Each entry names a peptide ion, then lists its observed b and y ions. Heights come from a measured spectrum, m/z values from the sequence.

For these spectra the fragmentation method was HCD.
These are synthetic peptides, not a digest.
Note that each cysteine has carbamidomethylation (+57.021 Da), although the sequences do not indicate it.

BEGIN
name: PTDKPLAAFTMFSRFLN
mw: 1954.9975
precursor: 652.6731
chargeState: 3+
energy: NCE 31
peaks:
133.0608=320 y1
199.1077=80 b2
246.1448=30 y2
314.1347=80 b3
326.6869=20 b6++
362.2054=60 b7++
392.2110=60 y6++
393.2133=20 y3
397.7240=120 b8++
442.2296=170 b4
471.2582=140 b9++
521.7820=170 b10++
539.2824=20 b5
549.3143=100 y4
587.3022=40 b11++
636.3464=430 y5
652.3665=90 b6
723.4036=110 b7
782.4030=130 b14++
783.4148=1000 y6
794.4407=250 b8
855.9373=100 b15++
879.4558=20 y15++
912.4793=110 b16++
914.4553=460 y7
929.9797=40 y16++
941.5091=150 b9
1015.5030=330 y8
1042.5568=90 b10
1162.5714=60 y9
1173.5973=40 b11
1233.6085=30 y10
END

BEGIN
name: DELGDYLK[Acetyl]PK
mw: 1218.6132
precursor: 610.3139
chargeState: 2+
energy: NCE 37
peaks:
147.1128=80 y1
244.1656=670 y2
245.0768=1000 b2
358.1609=40 b3
414.2711=390 y3
415.1823=20 b4
527.3552=120 y4
690.4185=180 y5
805.4454=120 y6
862.4669=500 y7
975.5510=130 y8
END

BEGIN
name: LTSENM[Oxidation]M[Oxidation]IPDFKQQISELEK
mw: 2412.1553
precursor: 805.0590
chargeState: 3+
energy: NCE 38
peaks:
147.1128=650 y1
215.1390=710 b2
276.1554=510 y2
389.2395=610 y3
431.2137=50 b4
518.2820=260 y4
551.8088=170 y9++
605.3141=1000 y5
625.3430=240 y10++
692.2920=50 b6
718.3981=580 y6
731.3828=770 y12++
787.9249=150 y13++
846.4567=530 y7
974.5153=690 y8
1056.5031=70 y17++
1102.6102=230 y9
1249.6787=270 y10
1461.7584=620 y12
END

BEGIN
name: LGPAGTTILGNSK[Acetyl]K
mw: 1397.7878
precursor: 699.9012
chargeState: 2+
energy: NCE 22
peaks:
147.1128=40 y1
171.1128=10 b2
268.1656=40 b3
317.2183=20 y2
339.2027=100 b4
396.2242=70 b5
404.2504=40 y3
497.2718=70 b6
518.2933=40 y4
575.3148=260 y5
598.3195=40 b7
614.8484=1000 y12++
643.3591=240 y13++
688.3988=230 y6
711.4036=100 b8
801.4829=110 y7
824.4876=110 b9
881.5091=20 b10
902.5306=150 y8
995.5520=20 b11
1003.5782=100 y9
1060.5997=210 y10
1131.6368=30 y11
1228.6896=10 y12
1252.6896=20 b13
END

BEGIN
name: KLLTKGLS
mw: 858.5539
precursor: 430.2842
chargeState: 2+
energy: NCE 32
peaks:
106.0499=161 y1
219.1339=97 y2
242.1863=161 b2
377.7629=97 b7++
404.2504=709 y4
456.3181=194 b4
505.2980=645 y5
584.4130=129 b5
618.3821=1000 y6
641.4344=161 b6
731.4662=581 y7
754.5186=32 b7
END

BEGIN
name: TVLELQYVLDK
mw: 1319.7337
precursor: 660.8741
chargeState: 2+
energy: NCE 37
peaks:
147.1128=170 y1
201.1234=1000 b2
262.1397=350 y2
314.2074=130 b3
375.2238=450 y3
443.2500=60 b4
474.2922=300 y4
504.2740=110 y8++
637.3555=320 y5
765.4141=130 y6
878.4982=210 y7
1007.5408=130 y8
1120.6249=160 y9
END

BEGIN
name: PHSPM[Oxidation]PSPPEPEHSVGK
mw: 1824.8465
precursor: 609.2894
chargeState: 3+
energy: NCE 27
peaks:
147.1128=10 y1
204.1343=30 y2
235.1190=160 b2
283.6232=80 b5++
322.1510=60 b3
332.1496=20 b6++
375.6656=430 b7++
377.1981=130 y7++
390.2347=10 y4
424.1920=70 b8++
490.2458=50 y9++
527.2936=40 y5
537.2397=20 b10++
538.7722=1000 y10++
566.2391=330 b5
582.2882=10 y11++
630.8146=50 y12++
750.3239=180 b7
752.8586=60 y14++
753.3890=230 y7
796.3747=110 y15++
882.4316=40 y8
979.4843=310 y9
1073.4720=40 b10
1076.5371=600 y10
1260.6219=30 y12
END

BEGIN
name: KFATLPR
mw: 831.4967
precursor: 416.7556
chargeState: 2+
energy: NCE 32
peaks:
175.1190=60 y1
272.1717=110 y2
276.1707=40 b2
347.2078=10 b3
385.2558=50 y3
486.3035=200 y4
557.3406=940 y5
561.3395=10 b5
704.4090=1000 y6
END

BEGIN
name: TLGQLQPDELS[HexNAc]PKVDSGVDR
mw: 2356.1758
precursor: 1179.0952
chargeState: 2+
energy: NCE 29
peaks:
175.1190=430 y1
215.1390=220 b2
290.1459=70 y2
400.2191=420 b4
513.3031=450 b5
533.2678=1000 y5
641.3617=750 b6
648.2947=340 y6
747.3632=90 y7
972.5109=860 y9
979.4893=80 y16++
982.4840=90 b9
1095.5681=90 b10
1716.8286=520 y14
END